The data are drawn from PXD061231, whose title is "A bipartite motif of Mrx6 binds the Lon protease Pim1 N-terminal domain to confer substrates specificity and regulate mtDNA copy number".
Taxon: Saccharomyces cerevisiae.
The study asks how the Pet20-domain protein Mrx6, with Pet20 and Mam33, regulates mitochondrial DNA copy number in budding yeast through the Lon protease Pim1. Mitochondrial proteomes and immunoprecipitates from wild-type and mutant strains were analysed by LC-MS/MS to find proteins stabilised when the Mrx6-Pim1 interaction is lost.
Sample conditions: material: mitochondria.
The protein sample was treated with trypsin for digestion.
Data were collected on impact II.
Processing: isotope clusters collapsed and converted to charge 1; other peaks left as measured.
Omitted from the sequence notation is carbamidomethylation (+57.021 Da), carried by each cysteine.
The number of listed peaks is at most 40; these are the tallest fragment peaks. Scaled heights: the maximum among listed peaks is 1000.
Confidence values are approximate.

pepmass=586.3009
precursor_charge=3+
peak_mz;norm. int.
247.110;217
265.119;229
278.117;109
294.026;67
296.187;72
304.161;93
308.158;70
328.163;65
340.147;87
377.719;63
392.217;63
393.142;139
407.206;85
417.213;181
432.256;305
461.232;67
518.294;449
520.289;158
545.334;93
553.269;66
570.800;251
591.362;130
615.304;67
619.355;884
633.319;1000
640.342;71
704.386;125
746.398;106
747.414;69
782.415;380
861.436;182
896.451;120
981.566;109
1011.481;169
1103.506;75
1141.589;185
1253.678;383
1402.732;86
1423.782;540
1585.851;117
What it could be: {"SRYLVYNDLDTLER": "99%"}
PTMs: none | Explained intensity: 52% | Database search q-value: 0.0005 | Organism: Saccharomyces cerevisiae
Ions assigned: y5 (633.319), b5 (619.355), y4 (518.294), b6 (782.415), y7 (861.436), b8 (1011.481), b4 (520.289), internal-YND (393.142), a5 (591.362), b7 (896.451), y6 (746.398), y2 (304.161), b3 (407.206), y5-H2O++ (308.158), y5-H2O (615.304)